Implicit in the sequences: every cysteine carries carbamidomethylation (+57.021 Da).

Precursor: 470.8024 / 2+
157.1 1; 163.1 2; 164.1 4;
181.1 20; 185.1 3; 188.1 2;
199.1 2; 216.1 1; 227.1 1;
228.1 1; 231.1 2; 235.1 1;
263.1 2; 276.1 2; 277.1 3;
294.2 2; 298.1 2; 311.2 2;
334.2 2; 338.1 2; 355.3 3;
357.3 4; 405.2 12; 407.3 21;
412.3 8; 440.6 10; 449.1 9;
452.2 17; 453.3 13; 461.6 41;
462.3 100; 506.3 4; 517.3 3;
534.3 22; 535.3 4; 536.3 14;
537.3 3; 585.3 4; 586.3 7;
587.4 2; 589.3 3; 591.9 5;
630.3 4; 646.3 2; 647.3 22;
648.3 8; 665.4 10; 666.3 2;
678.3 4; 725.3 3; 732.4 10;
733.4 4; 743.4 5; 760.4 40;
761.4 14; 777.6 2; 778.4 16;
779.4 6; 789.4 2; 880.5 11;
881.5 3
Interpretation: R[Label:13C(6)]LEELLR[Label:13C(6)]
Confidence: 0.99
PTMs: a heavy SILAC label on R1 and a heavy SILAC label on R7; Formula: C28[13C]12H73N13O12; Monoisotopic mass: 939.5904 Da; Mass error: -0.2 ppm; Cleavages seen: 6 of 6; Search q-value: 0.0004; Neutral mass: 939.590 Da; Residues the ladder does not order: none
Labelled peaks:
ion	m/z
precursor-H2O^2+	461.6
b6	760.4
b4	534.3
b5	647.3
y3	407.3
y1	181.1
y6	778.4
y4	536.3
b3	405.2
a6	732.4
y5	665.4
y6 iso1	779.4
b6-NH3	743.4
b4 iso1	535.3
y1-NH3	164.1
b5-NH3	630.3
a4	506.3
y2-NH3	277.1
y4 iso1	537.3
b4-NH3	517.3
y5 iso1	666.3
y2	294.2
y1-H2O	163.1

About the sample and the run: Sample organism: Homo sapiens. Sample conditions: strain: 293T; material: cell lysate; extract: streptavidin affinity purification. Protein cleavage by trypsin. Acquisition instrument: LTQ Orbitrap Velos. The fragment scans are low resolution (about ±0.5 m/z).